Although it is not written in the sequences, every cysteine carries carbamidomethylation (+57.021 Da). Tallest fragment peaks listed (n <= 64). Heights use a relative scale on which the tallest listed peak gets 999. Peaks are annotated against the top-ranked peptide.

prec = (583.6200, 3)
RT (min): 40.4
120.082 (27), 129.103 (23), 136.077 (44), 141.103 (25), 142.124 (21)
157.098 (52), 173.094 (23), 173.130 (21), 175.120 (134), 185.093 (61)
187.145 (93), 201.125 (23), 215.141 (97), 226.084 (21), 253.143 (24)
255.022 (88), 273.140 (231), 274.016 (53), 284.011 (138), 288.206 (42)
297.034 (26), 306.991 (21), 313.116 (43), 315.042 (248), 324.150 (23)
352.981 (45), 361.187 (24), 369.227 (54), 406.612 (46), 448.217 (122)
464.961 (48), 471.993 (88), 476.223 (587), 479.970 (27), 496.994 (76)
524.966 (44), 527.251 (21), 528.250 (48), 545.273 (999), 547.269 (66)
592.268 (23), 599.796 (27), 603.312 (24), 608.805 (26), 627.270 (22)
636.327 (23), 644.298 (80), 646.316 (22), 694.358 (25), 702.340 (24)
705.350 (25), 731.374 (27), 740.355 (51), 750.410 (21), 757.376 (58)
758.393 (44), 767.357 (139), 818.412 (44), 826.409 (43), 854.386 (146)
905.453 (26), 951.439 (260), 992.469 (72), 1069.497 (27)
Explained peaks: y1 (175.12), y3 (361.19), y4 (448.22), y5 (545.27), y5 2+ (273.14), y7 (731.37), y8 (818.41), y9 (905.45), y10 (992.47), b6 (644.30), b7 (757.38), y5-NH3 (528.25), b6-NH3 (627.27), b7-NH3 (740.36), b8-H2O (826.41)
Proposed sequence: ASEENLLSSSSVPSADR
Conf.: very high, 99%
Next best: none
Molecular formula: C70H117N21O31; Precursor error: +9.0 ppm; Matched intensity: 38%; Cleavages seen: 9 of 16; Protein: Eukaryotic translation initiation factor 4E transporter (EIF4ENIF1, Q9NRA8); Position in protein: 733-749; Organism: Homo sapiens; Stretches of unproven order: A1-L6, S11-V12, A15-D16

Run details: The analysed material came from Homo sapiens. Digestion: trypsin. Which fragmentation method? HCD.